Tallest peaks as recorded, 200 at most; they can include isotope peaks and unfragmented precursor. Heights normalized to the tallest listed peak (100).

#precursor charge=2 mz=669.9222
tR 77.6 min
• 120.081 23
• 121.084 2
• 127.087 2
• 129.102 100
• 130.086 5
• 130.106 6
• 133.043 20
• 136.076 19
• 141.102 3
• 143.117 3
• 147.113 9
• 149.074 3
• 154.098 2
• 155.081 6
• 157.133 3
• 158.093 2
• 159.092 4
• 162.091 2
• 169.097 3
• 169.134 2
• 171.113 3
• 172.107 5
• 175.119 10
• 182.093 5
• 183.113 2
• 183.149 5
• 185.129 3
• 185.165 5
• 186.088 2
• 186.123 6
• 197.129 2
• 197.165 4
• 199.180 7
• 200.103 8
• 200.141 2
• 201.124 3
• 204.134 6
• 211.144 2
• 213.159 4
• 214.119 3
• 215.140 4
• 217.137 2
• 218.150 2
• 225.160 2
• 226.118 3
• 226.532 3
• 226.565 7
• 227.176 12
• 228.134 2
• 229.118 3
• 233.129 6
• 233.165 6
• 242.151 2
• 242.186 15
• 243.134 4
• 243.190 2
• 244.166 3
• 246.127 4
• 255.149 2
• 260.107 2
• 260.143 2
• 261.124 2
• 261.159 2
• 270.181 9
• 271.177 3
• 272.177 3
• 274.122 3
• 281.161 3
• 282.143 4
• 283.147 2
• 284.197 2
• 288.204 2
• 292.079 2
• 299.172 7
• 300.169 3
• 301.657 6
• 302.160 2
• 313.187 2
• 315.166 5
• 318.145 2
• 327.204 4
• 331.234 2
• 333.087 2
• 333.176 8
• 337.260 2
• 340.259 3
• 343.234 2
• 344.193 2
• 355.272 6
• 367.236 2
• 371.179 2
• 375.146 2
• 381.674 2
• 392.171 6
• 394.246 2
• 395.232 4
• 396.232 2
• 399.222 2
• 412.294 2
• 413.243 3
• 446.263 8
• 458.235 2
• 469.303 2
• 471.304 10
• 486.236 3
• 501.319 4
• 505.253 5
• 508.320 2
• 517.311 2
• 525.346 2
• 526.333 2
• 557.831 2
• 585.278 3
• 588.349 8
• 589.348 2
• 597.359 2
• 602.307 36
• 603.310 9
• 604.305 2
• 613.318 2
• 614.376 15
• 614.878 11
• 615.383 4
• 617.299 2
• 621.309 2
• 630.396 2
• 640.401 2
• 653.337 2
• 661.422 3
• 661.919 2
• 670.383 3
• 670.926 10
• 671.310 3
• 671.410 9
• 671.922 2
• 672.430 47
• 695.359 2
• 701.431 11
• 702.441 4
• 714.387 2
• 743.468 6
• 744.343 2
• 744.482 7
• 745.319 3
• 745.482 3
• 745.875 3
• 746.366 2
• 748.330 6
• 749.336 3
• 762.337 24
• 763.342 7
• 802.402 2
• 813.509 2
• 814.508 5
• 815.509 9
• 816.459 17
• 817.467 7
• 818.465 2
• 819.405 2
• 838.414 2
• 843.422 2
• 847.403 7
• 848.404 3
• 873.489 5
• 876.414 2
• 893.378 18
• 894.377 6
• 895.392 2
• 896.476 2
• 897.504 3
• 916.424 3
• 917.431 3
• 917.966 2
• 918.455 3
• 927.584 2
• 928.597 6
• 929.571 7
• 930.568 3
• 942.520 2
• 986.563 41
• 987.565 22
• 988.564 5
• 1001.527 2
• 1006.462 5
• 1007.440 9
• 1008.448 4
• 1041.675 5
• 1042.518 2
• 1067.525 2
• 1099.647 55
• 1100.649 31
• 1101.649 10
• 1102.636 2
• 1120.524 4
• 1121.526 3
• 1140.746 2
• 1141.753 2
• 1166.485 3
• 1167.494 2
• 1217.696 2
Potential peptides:
1. QAVLLAPTTILAK (confidence 90%)
Mods: none | Calculated monoisotopic mass: 1337.8282 Da | Backbone bonds with an ion: 8 of 12 | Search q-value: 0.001 | Protein match: Transcription-repair-coupling factor (mfd, H9UEY5) | Species: Fervidobacterium pennivorans | Measured neutral mass: 1337.830 Da
Peak assignments: 129.102 y1-H2O, 130.086 y1-NH3, 130.106 y1-H2O isotope, 147.113 y1, 172.107 a2, 182.093 b2-H2O, 200.103 b2, 200.141 y2-H2O, 201.124 y2-NH3, 218.150 y2, 271.177 a3, 281.161 b3-H2O, 282.143 b3-NH3, 299.172 b3, 331.234 y3, 394.246 b4-H2O, 395.232 b4-NH3, 525.346 b5, 743.468 y7, 814.508 y8, 927.584 y9

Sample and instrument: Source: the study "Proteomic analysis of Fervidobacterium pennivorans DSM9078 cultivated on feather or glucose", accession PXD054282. The biological material was derived from Fervidobacterium pennivorans DSM 9078. Experimental condition: strain: DSM 9078; genome: CP003260. The proteins had been digested by trypsin. Spectra were acquired on Orbitrap Exploris 480.